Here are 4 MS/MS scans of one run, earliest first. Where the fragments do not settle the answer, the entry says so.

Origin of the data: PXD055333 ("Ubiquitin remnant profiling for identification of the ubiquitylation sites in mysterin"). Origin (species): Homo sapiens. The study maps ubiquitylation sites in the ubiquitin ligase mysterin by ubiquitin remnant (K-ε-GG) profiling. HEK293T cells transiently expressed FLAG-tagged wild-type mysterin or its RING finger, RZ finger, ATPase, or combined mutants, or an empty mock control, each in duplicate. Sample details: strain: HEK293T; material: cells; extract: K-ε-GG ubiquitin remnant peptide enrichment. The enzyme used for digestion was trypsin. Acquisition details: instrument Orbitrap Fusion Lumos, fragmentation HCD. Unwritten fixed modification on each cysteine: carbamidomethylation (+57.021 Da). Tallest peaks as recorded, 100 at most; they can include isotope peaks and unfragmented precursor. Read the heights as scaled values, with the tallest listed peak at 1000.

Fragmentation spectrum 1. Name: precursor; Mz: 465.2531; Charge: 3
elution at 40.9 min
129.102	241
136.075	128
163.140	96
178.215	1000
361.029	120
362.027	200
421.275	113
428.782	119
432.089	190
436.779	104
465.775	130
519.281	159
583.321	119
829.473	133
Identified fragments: y6 (829.473), y8++ (519.281), y10++ (583.321), y1-H2O (129.102)
Sequences that fit:
#1 LDGAHAPELTK[GG]K: 0.85
#2 anything else: 0.15
Protein's organism: Homo sapiens

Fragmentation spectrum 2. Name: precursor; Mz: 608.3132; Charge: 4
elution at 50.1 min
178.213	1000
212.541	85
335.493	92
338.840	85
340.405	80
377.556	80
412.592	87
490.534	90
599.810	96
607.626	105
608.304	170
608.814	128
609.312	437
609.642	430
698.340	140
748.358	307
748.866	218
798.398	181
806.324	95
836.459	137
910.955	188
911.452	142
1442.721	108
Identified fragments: y11++ (748.358), y14++ (910.955), b8 (836.459), y11++ isotope (748.866), y14++ isotope (911.452)
Sequences that fit:
#1 SPSKPLPEVTDEYK[GG]NDVKNR: 0.35
#2 SPSKPLPEVTDEYKNDVK[GG]NR: 0.25
#3 anything else: 0.40
The site of the modification is ambiguous.

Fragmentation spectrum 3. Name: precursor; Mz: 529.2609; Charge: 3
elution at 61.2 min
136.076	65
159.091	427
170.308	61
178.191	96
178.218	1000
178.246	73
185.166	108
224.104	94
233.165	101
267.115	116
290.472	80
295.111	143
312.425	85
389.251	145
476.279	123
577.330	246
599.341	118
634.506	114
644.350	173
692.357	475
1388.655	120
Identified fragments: y2 (389.251), y3 (476.279), y4 (577.330), y5 (692.357), b2 (295.111), a2 (267.115), W immonium (159.091)
Sequences that fit:
#1 M[Oxidation]FVGGLSWDTSK[GG]K: 0.80
#2 M[Oxidation]FVGGLSWDTSKK[GG]: 0.10
The site of the modification is ambiguous.
Protein's organism: Homo sapiens

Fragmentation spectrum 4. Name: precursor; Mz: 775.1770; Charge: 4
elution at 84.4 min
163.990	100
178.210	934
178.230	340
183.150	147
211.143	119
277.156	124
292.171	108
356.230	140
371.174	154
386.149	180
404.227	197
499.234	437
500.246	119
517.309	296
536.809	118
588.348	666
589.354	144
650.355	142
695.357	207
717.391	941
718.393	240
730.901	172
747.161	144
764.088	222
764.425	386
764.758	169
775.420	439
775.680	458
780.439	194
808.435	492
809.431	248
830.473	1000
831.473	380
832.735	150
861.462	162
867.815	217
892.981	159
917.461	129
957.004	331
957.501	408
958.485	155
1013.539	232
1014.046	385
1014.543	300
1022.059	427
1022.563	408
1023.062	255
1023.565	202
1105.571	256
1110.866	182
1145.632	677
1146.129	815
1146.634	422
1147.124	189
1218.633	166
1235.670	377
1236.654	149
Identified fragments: y3 (404.227), y4 (517.309), y5 (588.348), y6 (717.391), y7 (830.473), y8++ (536.809), y20++ (1145.632), y20+++ (764.088), b2 (211.143), b3 (371.174), b4 (499.234), b7 (808.435), b18++ (957.004), b19++ (1013.539), a2 (183.150), a7 (780.439), int. LK[GG] (356.230), int. PCQ (386.149), int. PCQPLV (695.357), y5 isotope (589.354), y6 isotope (718.393), y20+++ isotope (764.425), y20+++ 2nd isotope (764.758), b7 isotope (809.431), y7 isotope (831.473), b18++ isotope (957.501), b19++ isotope (1014.046), b19++ 2nd isotope (1014.543), y20++ isotope (1146.129), y20++ 2nd isotope (1146.634)
Sequences that fit:
#1 LPCQPLVPGPELRPSAAELK[GG]LEALTQR: 0.90
Protein's organism: Homo sapiens